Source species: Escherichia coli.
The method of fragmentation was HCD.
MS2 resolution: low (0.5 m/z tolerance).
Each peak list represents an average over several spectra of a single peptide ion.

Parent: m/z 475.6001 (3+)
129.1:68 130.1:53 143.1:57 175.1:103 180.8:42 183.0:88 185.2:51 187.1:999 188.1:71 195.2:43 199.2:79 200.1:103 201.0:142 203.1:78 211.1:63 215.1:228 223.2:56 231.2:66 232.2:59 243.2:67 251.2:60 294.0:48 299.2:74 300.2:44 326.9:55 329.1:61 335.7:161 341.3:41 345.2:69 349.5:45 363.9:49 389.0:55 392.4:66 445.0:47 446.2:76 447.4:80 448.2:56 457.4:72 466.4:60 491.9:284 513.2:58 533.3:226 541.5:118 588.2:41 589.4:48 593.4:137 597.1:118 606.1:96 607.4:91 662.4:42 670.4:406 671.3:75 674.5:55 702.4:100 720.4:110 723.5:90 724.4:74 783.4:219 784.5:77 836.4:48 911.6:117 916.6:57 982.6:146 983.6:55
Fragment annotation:
y1 175.1
a2 187.1
b2 or y2-NH3 215.1
y6 2+ 335.7
y3 345.2
y7 2+ 392.4
y4 446.2
y9 2+ 491.9
y5 533.3
y10 2+ 541.5
y11-H2O 2+ or b11 2+ 597.1
y11 2+ 606.1
y12 2+ 662.4
y6 670.4
y6 13C 671.3
y7 783.4
y7 13C 784.5
y8 911.6
y9 982.6
y9 13C 983.6
Assignment: TLEVAQLHSTLGR
ID confidence: high
Chemical formula: C61H105N19O20 | Theoretical neutral mass: 1423.7783 Da | Matched intensity: 56% | Organism: Escherichia coli